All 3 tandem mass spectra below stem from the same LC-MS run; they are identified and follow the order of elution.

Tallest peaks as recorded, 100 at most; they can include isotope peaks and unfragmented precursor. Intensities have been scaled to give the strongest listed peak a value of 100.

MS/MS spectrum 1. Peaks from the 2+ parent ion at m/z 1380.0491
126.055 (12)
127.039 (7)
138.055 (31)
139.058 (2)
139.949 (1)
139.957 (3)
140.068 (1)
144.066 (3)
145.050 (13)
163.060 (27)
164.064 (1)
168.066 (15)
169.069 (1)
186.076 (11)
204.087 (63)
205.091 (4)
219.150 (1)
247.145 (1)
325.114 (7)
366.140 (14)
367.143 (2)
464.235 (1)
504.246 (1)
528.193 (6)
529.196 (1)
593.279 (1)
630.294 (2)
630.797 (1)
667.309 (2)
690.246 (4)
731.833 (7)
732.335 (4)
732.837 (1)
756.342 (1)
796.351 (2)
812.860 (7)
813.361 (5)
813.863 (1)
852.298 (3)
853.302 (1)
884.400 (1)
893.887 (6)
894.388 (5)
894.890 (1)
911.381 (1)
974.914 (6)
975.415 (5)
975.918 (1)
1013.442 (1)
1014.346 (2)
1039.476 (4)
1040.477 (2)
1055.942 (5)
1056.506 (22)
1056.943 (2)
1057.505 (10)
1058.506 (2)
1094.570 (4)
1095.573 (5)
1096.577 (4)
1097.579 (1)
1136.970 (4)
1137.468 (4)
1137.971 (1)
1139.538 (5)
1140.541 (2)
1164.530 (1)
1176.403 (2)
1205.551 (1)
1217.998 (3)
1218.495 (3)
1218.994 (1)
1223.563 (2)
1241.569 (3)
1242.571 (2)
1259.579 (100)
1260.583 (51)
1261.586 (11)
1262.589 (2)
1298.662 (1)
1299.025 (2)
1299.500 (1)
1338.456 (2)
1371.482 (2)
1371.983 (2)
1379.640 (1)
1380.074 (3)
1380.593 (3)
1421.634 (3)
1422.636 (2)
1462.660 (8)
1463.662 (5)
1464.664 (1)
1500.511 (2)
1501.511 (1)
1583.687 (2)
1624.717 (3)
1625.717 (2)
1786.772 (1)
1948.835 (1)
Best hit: VFEQYEN(HexNAc2Hex8)K
Estimated probability: 0.90
Mods: an N-glycan of composition HexNAc2Hex8 on N7
Monoisotopic mass: 2758.0737 Da
From protein: Carboxypeptidase (101740973, A0A8R1WLE0)
Peaks accounted for: b2 +VF (247.145), b4 +EQ (504.246), b5 +Y (667.309), b6 +E (796.351), a2 (219.150), HexNAc fragment (138.055), HexNAc fragment (144.066), HexNAc-2H2O (168.066), HexNAc-H2O (186.076), HexNAc (204.087), HexHexNAc (366.140), Hex2HexNAc (528.193), Y1^2+ (630.294), Y2^2+ (731.833), Y3^2+ (812.860), Y4^2+ (893.887), Y5^2+ (974.914), Y0 (1056.506), Y1 (1259.579), Y2 (1462.660), Y3 (1624.717), Y4 (1786.772), HexNAc fragment isotope (139.058), HexNAc-2H2O isotope (169.069), HexNAc isotope (205.091), HexHexNAc isotope (367.143), Hex2HexNAc isotope (529.196), Y1^2+ isotope (630.797), Y2^2+ isotope (732.335), Y2^2+ 2nd isotope (732.837), Y3^2+ isotope (813.361), Y3^2+ 2nd isotope (813.863), Y4^2+ isotope (894.388), Y4^2+ 2nd isotope (894.890), Y5^2+ isotope (975.415), Y5^2+ 2nd isotope (975.918), Y0 isotope (1057.505), Y0 2nd isotope (1058.506), Y1 isotope (1260.583), Y1 2nd isotope (1261.586), Y1 3rd isotope (1262.589), Y2 isotope (1463.662), Y2 2nd isotope (1464.664), Y3 isotope (1625.717)

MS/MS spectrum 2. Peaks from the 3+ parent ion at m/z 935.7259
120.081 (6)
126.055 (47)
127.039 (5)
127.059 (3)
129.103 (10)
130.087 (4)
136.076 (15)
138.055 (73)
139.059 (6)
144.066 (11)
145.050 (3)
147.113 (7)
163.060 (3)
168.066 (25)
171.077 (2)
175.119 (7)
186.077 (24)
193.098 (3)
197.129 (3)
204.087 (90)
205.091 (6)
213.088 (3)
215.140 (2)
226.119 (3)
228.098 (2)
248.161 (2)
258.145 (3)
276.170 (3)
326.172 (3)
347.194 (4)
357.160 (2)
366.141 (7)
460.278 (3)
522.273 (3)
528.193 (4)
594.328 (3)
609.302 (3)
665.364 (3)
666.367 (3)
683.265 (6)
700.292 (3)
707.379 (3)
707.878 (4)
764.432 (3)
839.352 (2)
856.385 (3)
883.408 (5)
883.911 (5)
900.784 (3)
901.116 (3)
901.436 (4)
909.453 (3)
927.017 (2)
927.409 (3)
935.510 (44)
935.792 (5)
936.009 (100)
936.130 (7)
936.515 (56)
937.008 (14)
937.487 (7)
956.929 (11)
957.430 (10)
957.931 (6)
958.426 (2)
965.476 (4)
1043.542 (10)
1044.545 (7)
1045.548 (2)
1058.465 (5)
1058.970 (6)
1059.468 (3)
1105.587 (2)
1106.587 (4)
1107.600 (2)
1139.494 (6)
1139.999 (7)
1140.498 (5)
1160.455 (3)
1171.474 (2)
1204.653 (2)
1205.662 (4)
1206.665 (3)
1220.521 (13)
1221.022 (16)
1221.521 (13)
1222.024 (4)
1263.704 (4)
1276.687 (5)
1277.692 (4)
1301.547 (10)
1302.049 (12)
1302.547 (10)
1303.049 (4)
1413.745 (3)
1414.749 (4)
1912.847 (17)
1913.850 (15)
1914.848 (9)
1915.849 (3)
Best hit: VPC(cam)ITDYC(cam)PVN(HexNAc3Hex3)DTR
Estimated probability: 0.90
Mods: carbamidomethylation on C3, carbamidomethylation on C8 and an N-glycan of composition HexNAc3Hex3 on N11
Monoisotopic mass: 2804.1515 Da
Peaks accounted for: y1 +R (175.119), y2 +T (276.170), b2 +VP (197.129), b3 +C(cam) (357.160), HexNAc fragment (138.055), HexNAc fragment (144.066), HexNAc-2H2O (168.066), HexNAc-H2O (186.077), HexNAc (204.087), HexHexNAc (366.141), Hex2HexNAc (528.193), Y1^2+ (956.929), Y2^2+ (1058.465), Y4^2+ (1220.521), Y1 (1912.847), internal IT (215.140), imm Y (136.076), HexNAc fragment isotope (139.059), HexNAc isotope (205.091), Y1^2+ isotope (957.430), Y1^2+ 2nd isotope (957.931), Y1^2+ 3rd isotope (958.426), Y2^2+ isotope (1058.970), Y2^2+ 2nd isotope (1059.468), Y4^2+ isotope (1221.022), Y4^2+ 2nd isotope (1221.521), Y4^2+ 3rd isotope (1222.024), Y1 isotope (1913.850), Y1 2nd isotope (1914.848), Y1 3rd isotope (1915.849)

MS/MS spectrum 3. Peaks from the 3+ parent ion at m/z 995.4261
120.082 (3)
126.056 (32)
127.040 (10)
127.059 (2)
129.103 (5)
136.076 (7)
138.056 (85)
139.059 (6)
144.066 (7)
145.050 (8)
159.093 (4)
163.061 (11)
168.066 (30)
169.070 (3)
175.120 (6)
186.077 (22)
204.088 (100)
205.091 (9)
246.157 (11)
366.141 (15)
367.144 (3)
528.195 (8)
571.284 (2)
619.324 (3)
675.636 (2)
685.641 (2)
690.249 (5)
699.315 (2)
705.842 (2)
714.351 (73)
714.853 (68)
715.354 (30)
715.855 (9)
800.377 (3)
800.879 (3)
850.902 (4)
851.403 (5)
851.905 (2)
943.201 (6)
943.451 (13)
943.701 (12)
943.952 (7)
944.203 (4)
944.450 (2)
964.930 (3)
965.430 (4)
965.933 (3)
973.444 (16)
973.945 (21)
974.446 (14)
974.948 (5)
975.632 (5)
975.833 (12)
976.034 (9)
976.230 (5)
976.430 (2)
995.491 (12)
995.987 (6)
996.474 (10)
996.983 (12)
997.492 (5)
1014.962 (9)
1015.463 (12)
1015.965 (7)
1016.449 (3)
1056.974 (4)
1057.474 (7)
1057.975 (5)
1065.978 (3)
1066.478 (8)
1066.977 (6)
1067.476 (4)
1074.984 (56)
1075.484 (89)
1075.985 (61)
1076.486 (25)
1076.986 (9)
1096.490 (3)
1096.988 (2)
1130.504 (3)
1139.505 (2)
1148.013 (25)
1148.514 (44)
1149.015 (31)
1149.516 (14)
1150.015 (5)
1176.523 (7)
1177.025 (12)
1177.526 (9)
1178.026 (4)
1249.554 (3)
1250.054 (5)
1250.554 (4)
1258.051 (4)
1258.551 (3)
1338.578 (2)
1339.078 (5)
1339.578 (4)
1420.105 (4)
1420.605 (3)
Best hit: N(HexNAc2Hex3Fuc1)MTGDPFTFC(cam)RPFEAR
Estimated probability: 0.90
Mods: an N-glycan of composition HexNAc2Hex3Fuc1 on N1 and carbamidomethylation on C10
Monoisotopic mass: 2983.2362 Da
From protein: Bm8 interacting protein 2d-4 (100500751, D5MTP5)
Peaks accounted for: y1 +R (175.120), y2 +A (246.157), y5 +PFE (619.324), y11^2+ (714.351), y13^2+ +GD (800.377), y14^2+ +T (850.902), y11-NH3^2+ (705.842), HexNAc fragment (138.056), HexNAc fragment (144.066), HexNAc-2H2O (168.066), HexNAc-H2O (186.077), HexNAc (204.088), HexHexNAc (366.141), Hex2HexNAc (528.195), Y0^2+ (973.444), Y1^2+ (1074.984), Y1+Fuc^2+ (1148.013), Y2^2+ (1176.523), Y2+Fuc^2+ (1249.554), Y4^2+ (1338.578), imm F (120.082), HexNAc fragment isotope (139.059), HexNAc-2H2O isotope (169.070), HexNAc isotope (205.091), HexHexNAc isotope (367.144), y11^2+ isotope (714.853), y11^2+ 2nd isotope (715.354), y11^2+ 3rd isotope (715.855), y13^2+ isotope (800.879), y14^2+ isotope (851.403), y14^2+ 2nd isotope (851.905), Y0^2+ isotope (973.945), Y0^2+ 2nd isotope (974.446), Y0^2+ 3rd isotope (974.948), Y1^2+ isotope (1075.484), Y1^2+ 2nd isotope (1075.985), Y1^2+ 3rd isotope (1076.486), Y1+Fuc^2+ isotope (1148.514), Y1+Fuc^2+ 2nd isotope (1149.015), Y1+Fuc^2+ 3rd isotope (1149.516), Y2^2+ isotope (1177.025), Y2^2+ 2nd isotope (1177.526), Y2^2+ 3rd isotope (1178.026), Y2+Fuc^2+ isotope (1250.054), Y2+Fuc^2+ 2nd isotope (1250.554), Y4^2+ isotope (1339.078), Y4^2+ 2nd isotope (1339.578)

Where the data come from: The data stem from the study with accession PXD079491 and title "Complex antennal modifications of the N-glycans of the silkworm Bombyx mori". Biological source: Bombyx mori. Silkworm proteins, HILIC-enriched and trypsin-digested in solution (or gel bands in-gel digested), run on an Ultimate 3000 nano-HPLC with PepMap precolumn and a Q Exactive HF by LC-MS/MS. Experimental condition: extract: HILIC glycopeptide enrichment, trypsin in-solution digest. Enzyme used for proteolysis: trypsin. Fragmentation was carried out by HCD, with Q Exactive HF as the instrument.